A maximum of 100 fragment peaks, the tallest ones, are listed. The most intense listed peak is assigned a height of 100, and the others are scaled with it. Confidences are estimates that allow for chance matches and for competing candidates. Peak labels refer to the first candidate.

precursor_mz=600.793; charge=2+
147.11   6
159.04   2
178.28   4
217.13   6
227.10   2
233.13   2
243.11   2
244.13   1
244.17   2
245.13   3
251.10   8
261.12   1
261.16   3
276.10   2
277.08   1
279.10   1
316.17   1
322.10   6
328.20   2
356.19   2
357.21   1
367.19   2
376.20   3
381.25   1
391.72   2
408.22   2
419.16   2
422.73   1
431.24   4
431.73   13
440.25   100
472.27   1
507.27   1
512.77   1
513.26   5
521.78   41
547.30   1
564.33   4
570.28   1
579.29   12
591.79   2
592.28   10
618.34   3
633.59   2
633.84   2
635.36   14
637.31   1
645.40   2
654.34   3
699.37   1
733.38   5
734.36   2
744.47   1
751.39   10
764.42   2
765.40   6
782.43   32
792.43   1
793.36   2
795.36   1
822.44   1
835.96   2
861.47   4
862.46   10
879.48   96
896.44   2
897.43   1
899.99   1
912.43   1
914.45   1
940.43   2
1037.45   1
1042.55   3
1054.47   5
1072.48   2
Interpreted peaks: 147.11 -> y1 +K, 261.16 -> y2 +N, 408.22 -> y3 +F, 564.33 -> y4 +R, 635.36 -> y5 +A, 782.43 -> y6 +F, 391.72 -> y6²⁺, 879.48 -> y7 +P, 440.25 -> y7²⁺, 1042.55 -> y8 +Y, 521.78 -> y8²⁺, 159.04 -> b1 +(carb)-D, 322.10 -> b2 +Y, 419.16 -> b3 +P, 793.36 -> b6 +FAR, 940.43 -> b7 +F, 1054.47 -> b8 +N, 244.13 -> y2-NH3, 547.30 -> y4-NH3, 618.34 -> y5-NH3, 765.40 -> y6-NH3, 862.46 -> y7-NH3, 431.73 -> y7-NH3²⁺, 513.26 -> y8-NH3²⁺, 1037.45 -> b8-NH3, 912.43 -> a7, 591.79 -> precursor-H2O²⁺, 592.28 -> precursor-NH3²⁺, 217.13 -> internal PF-CO, 233.13 -> internal YP-CO, 245.13 -> internal PF, 261.12 -> internal YP, 316.17 -> internal PFA, 472.27 -> internal PFAR, 733.38 -> internal PFARFN
Best candidate: (carb)-DYPFARFNK - 0.85
PTMs: carbamylation on the N-terminus | Chemical formula: C56H77N15O15 | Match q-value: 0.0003 | Precursor neutral mass: 1199.571 Da

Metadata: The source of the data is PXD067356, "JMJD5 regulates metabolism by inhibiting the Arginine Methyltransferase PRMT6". The study's record names Homo sapiens and Mus musculus. Digested with trypsin. The peptide ions were fragmented by HCD; the mass spectrometer was Orbitrap Fusion Lumos.